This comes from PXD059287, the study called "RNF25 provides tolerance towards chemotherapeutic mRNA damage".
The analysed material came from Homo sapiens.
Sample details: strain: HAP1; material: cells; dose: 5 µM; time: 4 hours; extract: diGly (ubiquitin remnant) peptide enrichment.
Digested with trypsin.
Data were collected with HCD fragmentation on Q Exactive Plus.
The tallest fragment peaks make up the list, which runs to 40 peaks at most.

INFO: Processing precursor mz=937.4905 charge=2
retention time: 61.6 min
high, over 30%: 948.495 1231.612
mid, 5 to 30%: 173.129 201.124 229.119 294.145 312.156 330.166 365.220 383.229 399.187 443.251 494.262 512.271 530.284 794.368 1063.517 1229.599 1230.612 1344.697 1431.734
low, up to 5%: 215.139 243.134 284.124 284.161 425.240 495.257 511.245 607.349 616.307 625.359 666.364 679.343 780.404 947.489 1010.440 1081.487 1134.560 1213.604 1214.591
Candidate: TVELSIPADPANLDSEAK[+4.0251] (99%)
Modified residues: a SILAC label on K18 | Molecular formula: C80H128[2H]4N20O31 | Calculated monoisotopic mass: 1872.9618 Da | Precursor error: +2.5 ppm | Protein: Acetyl-CoA carboxylase 1 (ACACA, Q13085) | Residues: 1992-2009 | Protein's organism: Homo sapiens | Observed mass: 1872.966 Da | Order taken from the database: T1-V2, P10-A11, L13-K18
Annotation:
a2 173.13
b2 201.12
int. EL-CO 215.14
int. VE 229.12
int. EL 243.13
int. PAD 284.12
b3-H2O 312.16
b3 330.17
b4-H2O 425.24
b4 443.25
b5-H2O 512.27
b5 530.28
y12++ 616.31
b6-H2O 625.36
y6 666.36
y7 780.40
y9 948.50
y10 1063.52
y11 1134.56
y12-H2O 1213.60
y12-NH3 1214.59
y12 1231.61
y13 1344.70
y14 1431.73